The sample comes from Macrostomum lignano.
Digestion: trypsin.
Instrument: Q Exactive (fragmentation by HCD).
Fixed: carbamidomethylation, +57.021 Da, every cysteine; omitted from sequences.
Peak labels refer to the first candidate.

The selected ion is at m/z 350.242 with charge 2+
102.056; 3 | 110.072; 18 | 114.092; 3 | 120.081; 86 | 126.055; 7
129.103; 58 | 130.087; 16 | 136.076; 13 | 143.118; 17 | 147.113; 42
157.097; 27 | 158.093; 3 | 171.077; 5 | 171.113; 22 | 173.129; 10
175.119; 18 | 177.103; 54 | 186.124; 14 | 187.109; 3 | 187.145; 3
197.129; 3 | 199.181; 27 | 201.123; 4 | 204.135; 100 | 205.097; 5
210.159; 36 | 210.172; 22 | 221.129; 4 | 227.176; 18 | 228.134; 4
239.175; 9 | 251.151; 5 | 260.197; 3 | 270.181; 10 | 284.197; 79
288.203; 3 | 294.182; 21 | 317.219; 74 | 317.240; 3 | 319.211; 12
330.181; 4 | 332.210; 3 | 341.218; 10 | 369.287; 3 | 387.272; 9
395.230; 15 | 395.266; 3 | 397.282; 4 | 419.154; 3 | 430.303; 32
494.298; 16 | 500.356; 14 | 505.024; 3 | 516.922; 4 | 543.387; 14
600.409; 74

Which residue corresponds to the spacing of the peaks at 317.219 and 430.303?
The peaks are 113.084 apart, matching leucine or isoleucine (L/I) with residue mass 113.084.

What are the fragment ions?
y1 147.113; y2 204.135; y3 317.219; y4 430.303; y5 543.387; y6 600.409; b2 157.097; b3 270.181; y1-NH3 130.087; y2-H2O 186.124; y2-NH3 187.109; a2 129.103; internal GL-CO 143.118; internal GL 171.113; internal LL-CO 199.181; internal LL 227.176; internal GLL 284.197; internal GLLI 397.282

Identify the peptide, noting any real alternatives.
VGLLIGK, 99%

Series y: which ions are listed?
y1, y2, y3, y4, y5 and y6.

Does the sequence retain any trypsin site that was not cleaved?
Zero missed sites.

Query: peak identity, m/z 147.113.
The ion y1 gives the peak at m/z 147.113; it corresponds to the last residue (K), charge 1+.